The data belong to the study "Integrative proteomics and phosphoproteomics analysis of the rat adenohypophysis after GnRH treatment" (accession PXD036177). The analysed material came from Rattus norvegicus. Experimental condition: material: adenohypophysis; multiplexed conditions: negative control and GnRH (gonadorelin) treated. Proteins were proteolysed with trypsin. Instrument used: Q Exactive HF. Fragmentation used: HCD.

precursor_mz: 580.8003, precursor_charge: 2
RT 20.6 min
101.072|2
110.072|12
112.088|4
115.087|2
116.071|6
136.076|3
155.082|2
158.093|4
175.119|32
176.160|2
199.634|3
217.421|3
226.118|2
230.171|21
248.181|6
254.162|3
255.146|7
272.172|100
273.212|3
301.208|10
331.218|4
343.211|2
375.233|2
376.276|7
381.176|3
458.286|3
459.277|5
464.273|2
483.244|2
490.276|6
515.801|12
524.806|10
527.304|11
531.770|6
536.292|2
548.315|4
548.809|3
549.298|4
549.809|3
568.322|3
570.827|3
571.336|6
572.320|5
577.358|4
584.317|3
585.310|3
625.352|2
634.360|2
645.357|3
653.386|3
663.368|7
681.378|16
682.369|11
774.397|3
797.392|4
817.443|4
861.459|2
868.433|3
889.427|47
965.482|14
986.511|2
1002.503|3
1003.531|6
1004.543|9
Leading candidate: [TMT6plex]-TQWEDPR (strong, 95%)
Modified residues: a TMT 6/10/11-plex tag on the N-terminus
Formula: C48[13C]4H78N13[15N]O16
Monoisotopic mass: 1159.5825 Da
Mass error: +3.1 ppm
Intensity explained: 48%
Bond coverage: 6 of 6
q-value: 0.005
Peak assignments:
- imm(Q), 101.072
- imm(R-NH3), 112.088
- y1-NH3, 158.093
- y1, 175.119
- whole tag, 230.171
- y2-H2O, 254.162
- y2-NH3, 255.146
- y2, 272.172
- b1, 331.218
- b2, 459.277
- b3, 645.357
- b4, 774.397
- b5, 889.427